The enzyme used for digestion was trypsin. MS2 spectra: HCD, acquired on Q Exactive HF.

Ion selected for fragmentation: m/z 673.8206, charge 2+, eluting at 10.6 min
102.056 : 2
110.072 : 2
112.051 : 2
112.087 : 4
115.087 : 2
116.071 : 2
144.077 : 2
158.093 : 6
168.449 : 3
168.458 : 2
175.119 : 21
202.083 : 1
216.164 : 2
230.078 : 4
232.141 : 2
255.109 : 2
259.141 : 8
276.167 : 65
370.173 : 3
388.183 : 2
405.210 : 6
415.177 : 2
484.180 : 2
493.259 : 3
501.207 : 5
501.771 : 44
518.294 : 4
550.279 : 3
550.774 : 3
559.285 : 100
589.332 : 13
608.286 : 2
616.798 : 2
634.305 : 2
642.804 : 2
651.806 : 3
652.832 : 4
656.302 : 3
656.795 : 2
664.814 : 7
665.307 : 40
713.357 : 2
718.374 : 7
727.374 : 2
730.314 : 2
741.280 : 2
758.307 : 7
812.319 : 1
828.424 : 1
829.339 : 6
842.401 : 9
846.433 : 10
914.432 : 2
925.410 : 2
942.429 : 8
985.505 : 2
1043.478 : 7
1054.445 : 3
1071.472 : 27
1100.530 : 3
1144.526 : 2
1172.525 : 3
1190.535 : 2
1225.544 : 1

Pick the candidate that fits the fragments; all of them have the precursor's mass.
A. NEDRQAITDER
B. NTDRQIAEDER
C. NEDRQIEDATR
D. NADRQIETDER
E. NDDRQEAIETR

The answer is E. Count the b and y ions that match: 4 for A, 4 for B, 5 for C, 4 for D and 18 for E.

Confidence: 0.99
Annotated peaks: y1 at 175.12, y2 at 276.17, y3 at 405.21, y4 at 518.29, y5 at 589.33, y6 at 718.37, y7 at 846.43, y8^2 at 501.77, y9^2 at 559.29, y10^2 at 616.80, b2 at 230.08, b4 at 501.21, b6 at 758.31, b7 at 829.34, b7^2 at 415.18, b8 at 942.43, b9 at 1071.47, b10 at 1172.53, y1-NH3 at 158.09, y2-NH3 at 259.14, y3-NH3 at 388.18, y7-H2O at 828.42, y8-NH3 at 985.51, y8-NH3^2 at 493.26, y9-NH3 at 1100.53, y9-H2O^2 at 550.28, y9-NH3^2 at 550.77, y10-NH3^2 at 608.29, b4-NH3 at 484.18, b6-NH3 at 741.28, b7-NH3 at 812.32, b8-NH3 at 925.41, b9-NH3 at 1054.45, a2 at 202.08, a6 at 730.31, a8 at 914.43, a9 at 1043.48, a10 at 1144.53, parent-H2O^2 at 664.81, parent-NH3^2 at 665.31, immonium E at 102.06, immonium R-NH3 at 112.09